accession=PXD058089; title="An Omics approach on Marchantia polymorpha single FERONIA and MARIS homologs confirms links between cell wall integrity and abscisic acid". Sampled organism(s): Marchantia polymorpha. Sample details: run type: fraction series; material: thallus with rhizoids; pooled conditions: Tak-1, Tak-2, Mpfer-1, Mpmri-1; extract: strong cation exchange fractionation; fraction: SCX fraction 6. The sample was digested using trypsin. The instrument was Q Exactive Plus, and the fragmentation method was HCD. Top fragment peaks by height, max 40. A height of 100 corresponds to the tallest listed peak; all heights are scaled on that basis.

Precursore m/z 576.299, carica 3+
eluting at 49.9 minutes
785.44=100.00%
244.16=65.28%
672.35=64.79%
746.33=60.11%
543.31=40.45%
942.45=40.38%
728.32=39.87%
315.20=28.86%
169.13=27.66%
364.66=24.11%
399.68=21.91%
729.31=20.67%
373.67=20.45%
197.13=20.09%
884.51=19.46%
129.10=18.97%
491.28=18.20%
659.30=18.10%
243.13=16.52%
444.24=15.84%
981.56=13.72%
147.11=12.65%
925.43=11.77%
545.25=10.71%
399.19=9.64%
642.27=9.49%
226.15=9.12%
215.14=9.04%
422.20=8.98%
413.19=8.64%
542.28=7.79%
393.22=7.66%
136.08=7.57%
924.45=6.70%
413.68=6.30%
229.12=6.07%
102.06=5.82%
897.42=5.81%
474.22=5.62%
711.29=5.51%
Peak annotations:
102.06,imm(E)
129.10,y1-H2O
147.11,y1
169.13,internal PV-CO
197.13,internal PV
215.14,internal IE-CO
226.15,y2-H2O
229.12,internal EV
243.13,internal IE
244.16,y2
315.20,y3
364.66,b7-H2O++
373.67,b7++
393.22,y7++
413.19,b8-H2O++
413.68,b8-NH3++
422.20,b8++
444.24,y4
474.22,b4
491.28,y9++
543.31,y5
545.25,b5
642.27,b6-NH3
659.30,b6
672.35,y6
728.32,b7-H2O
746.33,b7
785.44,y7
884.51,y8
924.45,b9-H2O
925.43,b9-NH3
942.45,b9
981.56,y9
Hits: {"KSEEANSPVIEVEAPK": "99%"}
Modified residues: none | Monoisotopic mass: 1725.8785 Da | Share of listed intensity explained: 91% | Bond coverage: 12 of 15 | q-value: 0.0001 | Protein match: Uncharacterized protein (AXG93_684s1420, A0A176W8Y7) | Location: 102-117 | Residues whose order the peaks leave open: K1-E4